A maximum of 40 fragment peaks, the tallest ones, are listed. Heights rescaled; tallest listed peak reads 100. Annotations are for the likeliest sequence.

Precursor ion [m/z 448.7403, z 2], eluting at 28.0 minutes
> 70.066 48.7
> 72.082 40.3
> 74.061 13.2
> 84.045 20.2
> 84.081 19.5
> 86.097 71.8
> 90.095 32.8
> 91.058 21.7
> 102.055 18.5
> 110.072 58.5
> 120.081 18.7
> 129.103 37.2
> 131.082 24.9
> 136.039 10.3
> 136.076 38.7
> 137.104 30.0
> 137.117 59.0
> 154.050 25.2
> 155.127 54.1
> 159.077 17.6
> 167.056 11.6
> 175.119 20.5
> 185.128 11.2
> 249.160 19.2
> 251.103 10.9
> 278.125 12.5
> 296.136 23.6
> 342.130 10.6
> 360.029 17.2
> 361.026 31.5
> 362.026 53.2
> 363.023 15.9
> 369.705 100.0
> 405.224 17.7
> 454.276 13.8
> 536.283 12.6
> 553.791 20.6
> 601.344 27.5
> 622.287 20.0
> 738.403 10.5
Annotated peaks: y1 at 155.127; y4 at 454.276; y5 at 601.344; y6 at 738.403; y6^2 at 369.705; y7^2 at 405.224; b2 at 159.077; b3 at 296.136; y1-H2O at 137.117; b3-H2O at 278.125; a2 at 131.082; E-H2O immonium at 84.045; L/I immonium at 86.097; E immonium at 102.055; H immonium at 110.072; F immonium at 120.081
First choice: SAHFGLEK[+8.0142]
Estimated confidence: 99%
Elemental formula: C34[13C]6H61N9[15N]2O12
Error: +1.9 ppm
Matched intensity: 49%
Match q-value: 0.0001
Species: Drosophila melanogaster
Precursor neutral mass: 895.466 Da
Order not fixed by the main ion series: G5-E7

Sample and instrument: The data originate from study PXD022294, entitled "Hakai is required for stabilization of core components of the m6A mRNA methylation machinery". The sample is from Drosophila melanogaster. Sample conditions: strain: S2R+; material: cells; silac mix: Hakai knockdown (heavy) vs lacZ control knockdown (light), forward. The peptides result from digestion with trypsin. Mass spectrometer: Q Exactive Plus. Fragmentation method: HCD.